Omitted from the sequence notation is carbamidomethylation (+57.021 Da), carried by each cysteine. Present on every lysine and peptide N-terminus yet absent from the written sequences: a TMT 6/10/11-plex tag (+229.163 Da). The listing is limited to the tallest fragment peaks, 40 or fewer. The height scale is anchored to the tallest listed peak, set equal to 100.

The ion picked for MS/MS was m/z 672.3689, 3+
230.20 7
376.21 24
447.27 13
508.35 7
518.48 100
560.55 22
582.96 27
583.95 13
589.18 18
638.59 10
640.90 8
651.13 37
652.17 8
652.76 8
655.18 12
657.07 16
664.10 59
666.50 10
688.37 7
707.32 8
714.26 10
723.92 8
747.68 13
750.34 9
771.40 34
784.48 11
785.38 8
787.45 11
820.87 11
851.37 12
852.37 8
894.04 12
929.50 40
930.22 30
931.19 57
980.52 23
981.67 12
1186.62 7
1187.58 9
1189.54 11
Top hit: NVASRYDEYVNVK
Match confidence: 0.90
Lower-ranked matches: none close
Chemical formula: C84[13C]8H145N21[15N]2O27
Calculated mass: 2014.0889 Da
Precursor error: -2.0 ppm
Explained intensity: 45%
Backbone bonds with an ion: 5 of 12
From protein: Programmed cell death 6-interacting protein (Pdcd6ip, Q9WU78)
Neutral mass: 2014.085 Da
Order not fixed by the main ion series: N1-D7, N11-V12
Peak assignments: 518.48 b7++; 664.10 b9++; 582.96 b8++; 376.21 y1+; 980.52 y6+; 589.18 y3+; 981.67 y6+ isotope; 851.37 y5+; 655.18 b9-H2O++; 820.87 b12++; 714.26 b10++; 666.50 prec-H2O+++; 852.37 y5+ isotope; 688.37 y4+

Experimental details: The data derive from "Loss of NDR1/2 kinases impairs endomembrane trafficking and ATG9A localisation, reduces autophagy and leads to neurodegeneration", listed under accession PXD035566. The sample was prepared from Mus musculus. Recorded for this sample: strain: C57BL/6J background; material: hippocampus; time: postnatal day 20; extract: total proteome (phospho-enrichment flow-through), high-pH reversed-phase fraction; tmt mix: 5 control and 5 Ndr1/2 double knockout hippocampi; fraction: high-pH fraction 4. Enzymatic digestion was performed using trypsin. Fragment spectra were generated by CID and measured on Orbitrap Eclipse. MS2 resolution: low (0.5 m/z tolerance).